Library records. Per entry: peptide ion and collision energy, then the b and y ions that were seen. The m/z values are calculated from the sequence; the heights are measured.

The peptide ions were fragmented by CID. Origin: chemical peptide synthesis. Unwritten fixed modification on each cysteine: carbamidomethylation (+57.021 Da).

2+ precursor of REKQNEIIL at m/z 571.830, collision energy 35
245.186 ... 11 (y2+)
271.656 ... 1 (b4++)
286.151 ... 11 (b2+)
328.677 ... 5 (b5++)
358.270 ... 2 (y3+)
393.199 ... 8 (b6++)
414.246 ... 8 (b3+)
429.258 ... 1 (y7++)
449.741 ... 80 (b7++)
487.313 ... 1 (y4+)
506.283 ... 100 (b8++)
542.305 ... 9 (b4+)
601.356 ... 1 (y5+)
656.347 ... 9 (b5+)
729.414 ... 1 (y6+)
785.390 ... 13 (b6+)
857.509 ... 1 (y7+)
898.474 ... 34 (b7+)
986.552 ... 1 (y8+)
1011.558 ... 2 (b8+)

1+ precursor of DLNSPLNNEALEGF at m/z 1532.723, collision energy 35
430.193 ... 1 (b4+)
465.234 ... 1 (y4+)
527.246 ... 1 (b5+)
536.271 ... 1 (y5+)
640.330 ... 2 (b6+)
665.314 ... 1 (y6+)
754.373 ... 5 (b7+)
779.357 ... 3 (y7+)
868.416 ... 6 (b8+)
893.400 ... 7 (y8+)
997.458 ... 17 (b9+)
1006.484 ... 2 (y9+)
1068.496 ... 20 (b10+)
1103.537 ... 50 (y10+)
1181.580 ... 41 (b11+)
1190.569 ... 22 (y11+)
1304.612 ... 10 (y12+)
1310.622 ... 100 (b12+)
1367.644 ... 27 (b13+)
1417.696 ... 2 (y13+)

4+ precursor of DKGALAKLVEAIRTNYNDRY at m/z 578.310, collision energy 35
182.081 ... 2 (y1+)
227.108 ... 4 (y3++)
243.140 ... 1 (b5++)
244.129 ... 5 (b2+)
266.501 ... 1 (b8+++)
284.130 ... 2 (y4++)
301.151 ... 1 (b3+)
338.182 ... 11 (y2+)
342.538 ... 3 (b10+++)
342.706 ... 3 (b7++)
365.661 ... 1 (y5++)
366.217 ... 1 (b11+++)
372.188 ... 3 (b4+)
399.248 ... 7 (b8++)
405.535 ... 1 (y9+++)
422.683 ... 1 (y6++)
429.214 ... 1 (y10+++)
448.782 ... 6 (b9++)
453.209 ... 2 (y3+)
472.229 ... 1 (y11+++)
485.272 ... 6 (b5+)
505.251 ... 5 (y12+++)
513.303 ... 4 (b10++)
527.642 ... 3 (b15+++)
542.946 ... 7 (y13+++)
548.822 ... 3 (b11++)
551.257 ... 9 (y8++)
556.309 ... 18 (b6+)
567.252 ... 5 (y4+)
581.997 ... 1 (b16+++)
605.364 ... 1 (b12++)
607.799 ... 16 (y9++)
609.323 ... 15 (y15+++)
620.011 ... 3 (b17+++)
643.318 ... 29 (y10++)
647.018 ... 28 (y16+++)
658.353 ... 9 (b18+++)
670.697 ... 22 (y17+++)
684.404 ... 28 (b7+)
689.704 ... 5 (y18+++)
707.839 ... 77 (y11++)
710.387 ... 5 (b19+++)
730.315 ... 3 (y5+)
732.403 ... 3 (y19+++)
757.373 ... 100 (y12++)
790.960 ... 2 (b15++)
797.488 ... 3 (b8+)
813.915 ... 59 (y13++)
844.358 ... 1 (y6+)
872.491 ... 1 (b16++)
877.963 ... 6 (y14++)
896.556 ... 1 (b9+)
913.481 ... 6 (y15++)
929.513 ... 1 (b17++)
945.406 ... 1 (y7+)
970.023 ... 1 (y16++)
1005.542 ... 1 (y17++)
1025.599 ... 1 (b10+)
1034.053 ... 1 (y18++)
1096.636 ... 1 (b11+)
1209.720 ... 1 (b12+)
1214.591 ... 1 (y9+)

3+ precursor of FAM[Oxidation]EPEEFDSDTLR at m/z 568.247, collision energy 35
175.119 ... 5 (y1+)
219.113 ... 3 (b2+)
288.203 ... 3 (y2+)
296.158 ... 1 (y5++)
353.672 ... 3 (y6++)
366.148 ... 9 (b3+)
389.251 ... 6 (y3+)
427.206 ... 17 (y7++)
491.727 ... 6 (y8++)
495.191 ... 42 (b4+)
504.278 ... 20 (y4+)
556.249 ... 89 (y9++)
591.310 ... 35 (y5+)
592.244 ... 11 (b5+)
604.775 ... 6 (y10++)
669.296 ... 4 (y11++)
706.337 ... 41 (y6+)
721.286 ... 28 (b6+)
742.814 ... 6 (y12++)
778.333 ... 2 (y13++)
850.329 ... 100 (b7+)
853.405 ... 11 (y7+)
982.448 ... 1 (y8+)
997.397 ... 11 (b8+)
1112.424 ... 6 (b9+)
1199.456 ... 1 (b10+)